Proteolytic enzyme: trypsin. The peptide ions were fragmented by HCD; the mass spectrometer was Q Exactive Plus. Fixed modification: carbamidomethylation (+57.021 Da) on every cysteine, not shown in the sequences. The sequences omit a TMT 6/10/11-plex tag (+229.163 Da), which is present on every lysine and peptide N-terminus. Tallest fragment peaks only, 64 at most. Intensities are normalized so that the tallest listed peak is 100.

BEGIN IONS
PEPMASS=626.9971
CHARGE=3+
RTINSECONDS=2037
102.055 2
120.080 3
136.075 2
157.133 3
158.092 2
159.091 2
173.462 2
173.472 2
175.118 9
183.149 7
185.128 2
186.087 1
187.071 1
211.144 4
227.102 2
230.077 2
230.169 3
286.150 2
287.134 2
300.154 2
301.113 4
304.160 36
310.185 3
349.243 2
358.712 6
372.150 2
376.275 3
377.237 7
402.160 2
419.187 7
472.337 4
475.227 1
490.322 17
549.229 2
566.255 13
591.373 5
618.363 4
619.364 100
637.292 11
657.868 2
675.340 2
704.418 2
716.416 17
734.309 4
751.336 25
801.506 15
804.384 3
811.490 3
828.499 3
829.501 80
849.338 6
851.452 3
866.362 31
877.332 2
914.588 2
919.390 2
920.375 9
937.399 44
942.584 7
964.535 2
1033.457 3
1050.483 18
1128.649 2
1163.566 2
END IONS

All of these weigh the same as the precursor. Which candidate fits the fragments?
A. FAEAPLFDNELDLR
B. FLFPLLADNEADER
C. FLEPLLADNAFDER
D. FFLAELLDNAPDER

The answer is C. Ion types: b and y; matched: 2 for A, 6 for B, 17 for C and 4 for D.

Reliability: 0.99
Interpreted peaks:
102.055 → immonium E
120.080 → immonium F
157.133 → int(LA-CO)
158.092 → y1-NH3
175.118 → y1
183.149 → int(PL-CO)
185.128 → int(LA)
186.087 → int(NA)
187.071 → int(AD)
211.144 → int(PL)
227.102 → int(EP)
230.077 → int(DN)
230.169 → intact tag
286.150 → y2-H2O
287.134 → y2-NH3
300.154 → int(LAD)
301.113 → int(ADN)
304.160 → y2
349.243 → a1
372.150 → int(ADNA)
377.237 → b1
402.160 → y3-NH3
419.187 → y3
490.322 → b2
549.229 → y4-NH3
566.255 → y4
591.373 → a3
619.364 → b3
637.292 → y5
716.416 → b4
734.309 → y6-NH3
751.336 → y6
801.506 → a5
811.490 → b5-H2O
829.501 → b5
849.338 → y7-NH3
866.362 → y7
914.588 → a6
919.390 → y8-H2O
920.375 → y8-NH3
937.399 → y8
942.584 → b6
1033.457 → y9-NH3
1050.483 → y9
1128.649 → b8
1163.566 → y10